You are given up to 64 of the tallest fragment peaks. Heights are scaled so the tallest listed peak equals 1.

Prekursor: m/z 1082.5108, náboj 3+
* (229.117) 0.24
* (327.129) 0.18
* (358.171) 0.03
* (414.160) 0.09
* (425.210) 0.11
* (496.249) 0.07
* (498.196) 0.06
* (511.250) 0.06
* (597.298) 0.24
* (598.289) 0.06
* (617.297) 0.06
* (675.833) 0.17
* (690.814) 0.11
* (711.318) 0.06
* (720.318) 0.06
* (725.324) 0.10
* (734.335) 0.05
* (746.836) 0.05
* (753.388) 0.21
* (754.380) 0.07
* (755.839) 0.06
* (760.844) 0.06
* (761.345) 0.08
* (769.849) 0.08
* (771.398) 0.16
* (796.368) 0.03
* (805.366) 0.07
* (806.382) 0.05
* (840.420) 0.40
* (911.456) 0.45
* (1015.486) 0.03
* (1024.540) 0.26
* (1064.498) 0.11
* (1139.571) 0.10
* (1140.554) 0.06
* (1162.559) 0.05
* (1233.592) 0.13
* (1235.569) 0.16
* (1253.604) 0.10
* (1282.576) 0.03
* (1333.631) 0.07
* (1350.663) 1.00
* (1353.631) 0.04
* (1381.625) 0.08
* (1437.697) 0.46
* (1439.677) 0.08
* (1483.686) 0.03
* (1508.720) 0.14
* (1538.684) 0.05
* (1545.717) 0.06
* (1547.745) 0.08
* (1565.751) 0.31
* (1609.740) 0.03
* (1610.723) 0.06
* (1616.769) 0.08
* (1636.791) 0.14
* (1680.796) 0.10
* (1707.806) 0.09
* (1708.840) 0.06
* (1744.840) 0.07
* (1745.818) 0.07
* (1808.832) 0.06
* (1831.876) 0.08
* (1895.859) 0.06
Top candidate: VEVDTARPM(+15.99)FAM(+15.99)SAAAGASPNDLASGVTASYR (99%)
Modifications: oxidation on M9 and oxidation on M12
Error: -0.7 ppm
Intensity explained: 83%
Backbone bonds with an ion: 22 of 31
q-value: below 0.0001
Species: Phaeodactylum tricornutum
Residues the ladder does not order: V1-E2, V3-R7, P8-M9, G26-V27, S30-R32
Interpreted peaks: 1350.66 is y13, 1437.70 is y14, 911.46 is y9, 840.42 is y8, 1565.75 is y16, 1024.54 is y10, 597.30 is y5, 229.12 is b2, 753.39 is y7, 327.13 is internal PND, 675.83 is y13++, 771.40 is b7, 1636.79 is y17, 1508.72 is y15, 1233.59 is b11, 425.21 is y3, 690.81 is b12++, 1139.57 is y11, 1253.60 is y12, 725.32 is b13-H2O++, 1680.80 is b16, 1707.81 is y18, 414.16 is internal SPND, 1547.75 is y16-H2O, 1616.77 is b16-CH4SO, 769.85 is b14++, 761.35 is b14-NH3++, 754.38 is b7-NH3, 805.37 is b15++, 1333.63 is y13-NH3, 496.25 is y4, 1744.84 is b18-CH4SO, 1895.86 is b19, 1808.83 is b18, 617.30 is b11++, 760.84 is b14-H2O++, 511.25 is internal PNDLA, 1162.56 is b10, 1538.68 is b14, 734.34 is b13++, 1609.74 is b15, 1015.49 is b9, 796.37 is b15-H2O++

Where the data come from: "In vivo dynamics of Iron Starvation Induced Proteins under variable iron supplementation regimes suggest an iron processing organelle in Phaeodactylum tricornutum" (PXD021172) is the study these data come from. Sampled organism(s): Phaeodactylum tricornutum. The sample: material: cells. The digesting enzyme was trypsin. What were the spectra measured on? Q Exactive Plus.